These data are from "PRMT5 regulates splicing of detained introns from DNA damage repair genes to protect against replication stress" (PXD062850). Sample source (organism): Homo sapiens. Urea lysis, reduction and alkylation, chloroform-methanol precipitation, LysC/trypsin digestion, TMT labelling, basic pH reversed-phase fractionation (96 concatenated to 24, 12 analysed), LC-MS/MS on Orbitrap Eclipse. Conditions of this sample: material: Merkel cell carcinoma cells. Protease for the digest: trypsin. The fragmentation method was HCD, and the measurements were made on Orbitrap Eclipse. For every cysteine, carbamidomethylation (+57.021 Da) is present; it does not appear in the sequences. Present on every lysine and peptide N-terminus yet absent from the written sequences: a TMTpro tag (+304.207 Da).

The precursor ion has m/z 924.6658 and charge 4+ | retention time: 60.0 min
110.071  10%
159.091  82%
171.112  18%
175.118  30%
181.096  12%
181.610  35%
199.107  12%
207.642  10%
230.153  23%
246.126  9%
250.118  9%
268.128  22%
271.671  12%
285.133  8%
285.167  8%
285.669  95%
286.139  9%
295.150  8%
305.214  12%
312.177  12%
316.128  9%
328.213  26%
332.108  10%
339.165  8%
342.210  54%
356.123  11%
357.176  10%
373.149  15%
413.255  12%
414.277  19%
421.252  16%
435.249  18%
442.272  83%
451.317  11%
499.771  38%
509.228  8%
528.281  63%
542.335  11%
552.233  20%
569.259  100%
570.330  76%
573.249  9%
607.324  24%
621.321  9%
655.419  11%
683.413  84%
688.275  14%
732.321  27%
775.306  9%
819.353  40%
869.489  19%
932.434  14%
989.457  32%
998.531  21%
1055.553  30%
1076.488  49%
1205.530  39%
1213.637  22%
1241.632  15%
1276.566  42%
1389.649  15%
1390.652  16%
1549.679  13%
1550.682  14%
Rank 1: HQLWEGWPTSATDDSMCLAESGLSYPCHR
Conf.: almost certain, 99%
Error: -6.0 ppm
Bonds covered: 19 of 28
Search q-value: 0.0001
Source protein: FAS-associated factor 1 (FAF1, Q9UNN5)
Protein positions: 234-262
Taxon: Homo sapiens
Peak annotations: 569.259 y(4)+, 285.669 b(2)++, 683.413 b(3)+, 442.272 b(1)+, 159.091 W immonium, 570.330 b(2)+, 528.281 b(6)++, 342.210 b(3)++, 1076.488 y(9)+, 1276.566 y(11)+, 819.353 y(6)+, 1205.530 y(10)+, 499.771 b(5)++, 989.457 y(8)+, 175.118 y(1)+, 1055.553 b(6)+, 732.321 y(5)+, 1213.637 a(7)+, 268.128 internal PTS-H2O, 998.531 b(5)+, 552.233 y(4)-NH3+, 414.277 a(1)+, 869.489 b(4)+, 435.249 b(4)++, 171.112 internal GL, 1390.652 y(12)+ M+1, 1241.632 b(7)+, 1389.649 y(12)+, 373.149 internal WEG, 932.434 y(7)+, 1550.682 y(13)+ M+1, 1549.679 y(13)+, 305.214 intact tag, 312.177 y(2)+, 181.096 internal PT-H2O, 199.107 internal PT, 655.419 a(3)+, 542.335 a(2)+, 357.176 internal PTSA, 332.108 internal TDD, 110.071 H immonium, 316.128 internal WE, 621.321 b(7)++, 573.249 internal PTSATD, 286.139 internal PTS, 295.150 y(2)-NH3+, 285.133 y(4)++